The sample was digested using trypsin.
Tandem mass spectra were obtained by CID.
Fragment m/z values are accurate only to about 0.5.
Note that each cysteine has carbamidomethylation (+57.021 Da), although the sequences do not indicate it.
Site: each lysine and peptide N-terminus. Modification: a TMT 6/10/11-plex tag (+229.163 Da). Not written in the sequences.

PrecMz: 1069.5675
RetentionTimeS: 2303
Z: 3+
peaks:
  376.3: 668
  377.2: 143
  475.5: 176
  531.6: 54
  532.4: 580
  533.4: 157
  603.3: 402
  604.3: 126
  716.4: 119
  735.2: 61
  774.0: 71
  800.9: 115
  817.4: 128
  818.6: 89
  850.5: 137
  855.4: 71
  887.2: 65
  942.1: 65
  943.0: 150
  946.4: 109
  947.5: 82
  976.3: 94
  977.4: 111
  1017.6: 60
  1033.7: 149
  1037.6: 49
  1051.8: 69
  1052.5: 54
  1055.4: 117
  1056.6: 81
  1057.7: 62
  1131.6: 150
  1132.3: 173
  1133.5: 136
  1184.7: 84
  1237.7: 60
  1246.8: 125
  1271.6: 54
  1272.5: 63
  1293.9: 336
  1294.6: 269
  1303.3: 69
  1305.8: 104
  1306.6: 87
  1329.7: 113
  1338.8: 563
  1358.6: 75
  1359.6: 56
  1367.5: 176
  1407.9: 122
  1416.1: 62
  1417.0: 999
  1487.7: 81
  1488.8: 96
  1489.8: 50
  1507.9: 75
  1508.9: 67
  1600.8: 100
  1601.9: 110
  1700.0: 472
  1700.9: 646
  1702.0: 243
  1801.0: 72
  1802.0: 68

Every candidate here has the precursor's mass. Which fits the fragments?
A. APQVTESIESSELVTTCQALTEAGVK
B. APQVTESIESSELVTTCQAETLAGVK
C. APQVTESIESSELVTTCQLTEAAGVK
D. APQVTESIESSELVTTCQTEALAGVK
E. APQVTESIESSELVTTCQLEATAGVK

Answer: B

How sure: 0.99
Peak assignments: 376.3 y1, 377.2 y1 iso1, 475.5 y2, 532.4 y3, 533.4 y3 iso1, 603.3 y4, 604.3 y4 iso1, 716.4 y5, 800.9 b13++, 817.4 y6, 850.5 b14++, 855.4 b6, 946.4 y7, 947.5 y7 iso1, 1017.6 y8, 1037.6 b8-H2O, 1055.4 b8, 1056.6 b8 iso1, 1184.7 b9, 1271.6 b10, 1293.9 b22-H2O++, 1305.8 y10, 1306.6 y10 iso1, 1358.6 b11, 1359.6 b11 iso1, 1416.1 b25++, 1487.7 b12, 1507.9 y12, 1508.9 y12 iso1, 1600.8 b13, 1601.9 b13 iso1, 1700.0 b14, 1801.0 b15, 1802.0 b15 iso1